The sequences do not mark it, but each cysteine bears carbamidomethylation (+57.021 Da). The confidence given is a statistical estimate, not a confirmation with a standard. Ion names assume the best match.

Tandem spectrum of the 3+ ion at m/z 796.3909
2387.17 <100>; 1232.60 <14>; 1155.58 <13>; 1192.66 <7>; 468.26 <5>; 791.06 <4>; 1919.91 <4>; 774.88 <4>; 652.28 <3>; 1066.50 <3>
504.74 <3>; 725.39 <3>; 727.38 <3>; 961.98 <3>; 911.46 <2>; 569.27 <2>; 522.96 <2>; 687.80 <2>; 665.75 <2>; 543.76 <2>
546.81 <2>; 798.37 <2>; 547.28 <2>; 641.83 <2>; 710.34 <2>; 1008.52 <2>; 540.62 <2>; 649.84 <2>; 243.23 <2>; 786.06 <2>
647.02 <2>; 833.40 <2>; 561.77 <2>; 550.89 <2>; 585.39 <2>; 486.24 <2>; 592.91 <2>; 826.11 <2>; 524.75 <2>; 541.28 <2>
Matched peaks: 725.39: y6; 911.46: y8; 1155.58: y10; 1919.91: y18; 1066.50: y20^2+; 468.26: b4; 1232.60: b12; 543.76: b11-H2O^2+; 2387.17: prec; 541.28: int PQPFA
Candidate: VRPDPGPSNSPQPFADQPVEPR
Reliability: tentative, 60%
Next best: something else (tentative, 40%)

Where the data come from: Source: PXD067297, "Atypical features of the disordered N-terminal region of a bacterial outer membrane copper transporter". Sample organism: Caulobacter vibrioides NA1000. Conditions of this sample: strain: NA1000; medium: PYE. The digest was prepared with trypsin. The experiment used timsTOF Pro as its mass spectrometer.